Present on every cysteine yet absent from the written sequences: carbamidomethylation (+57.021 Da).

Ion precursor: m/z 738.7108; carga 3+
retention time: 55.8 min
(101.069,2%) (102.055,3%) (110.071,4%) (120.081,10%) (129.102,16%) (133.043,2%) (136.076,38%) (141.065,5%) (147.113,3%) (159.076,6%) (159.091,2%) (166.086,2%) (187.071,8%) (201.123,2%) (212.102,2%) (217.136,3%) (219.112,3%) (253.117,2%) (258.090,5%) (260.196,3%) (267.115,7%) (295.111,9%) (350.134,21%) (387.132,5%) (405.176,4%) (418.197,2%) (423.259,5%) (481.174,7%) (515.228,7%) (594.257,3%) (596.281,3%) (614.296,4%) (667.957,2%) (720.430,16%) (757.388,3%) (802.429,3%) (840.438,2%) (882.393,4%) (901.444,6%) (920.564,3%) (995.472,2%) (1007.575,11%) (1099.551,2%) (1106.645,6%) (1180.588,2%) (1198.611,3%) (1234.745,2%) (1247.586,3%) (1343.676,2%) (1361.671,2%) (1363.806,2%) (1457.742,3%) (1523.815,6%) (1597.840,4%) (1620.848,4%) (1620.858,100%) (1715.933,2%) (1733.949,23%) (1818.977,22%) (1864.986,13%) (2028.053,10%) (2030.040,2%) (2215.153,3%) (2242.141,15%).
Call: GEYMIPCEKVSSLPTVYLK
Probability: 0.99
Chemical formula: C100H160N22O30S2 | Mass error: -0.3 ppm
Assignments:
- y1, 147.113
- y2, 260.196
- y3, 423.259
- y6, 720.430
- y9, 1007.575
- y10, 1106.645
- y11, 1234.745
- y13, 1523.815
- y14, 1620.858
- y15, 1733.949
- y16, 1864.986
- y17, 2028.053
- b2, 187.071
- b3, 350.134
- b4, 481.174
- b5, 594.257
- y1-18, 129.102
- y14-17^2+, 802.429
- y15-18, 1715.933
- a2, 159.076
- int. SL, 201.123
- int. PC, 258.090
- int. YM-28, 267.115
- int. YM, 295.111
- int. PCE, 387.132
- int. PCEK, 515.228
- int. PCEKV, 614.296
- imm E, 102.055
- imm C(cam), 133.043
- imm Y, 136.076

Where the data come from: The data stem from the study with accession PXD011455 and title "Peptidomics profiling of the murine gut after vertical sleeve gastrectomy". The sample derives from Mus musculus. Sample details: extract: 80% acetonitrile supernatant, HLB solid phase extraction, reduced and alkylated peptides. Measurement was carried out with no protease digestion. Tandem mass spectra were obtained on Q Exactive.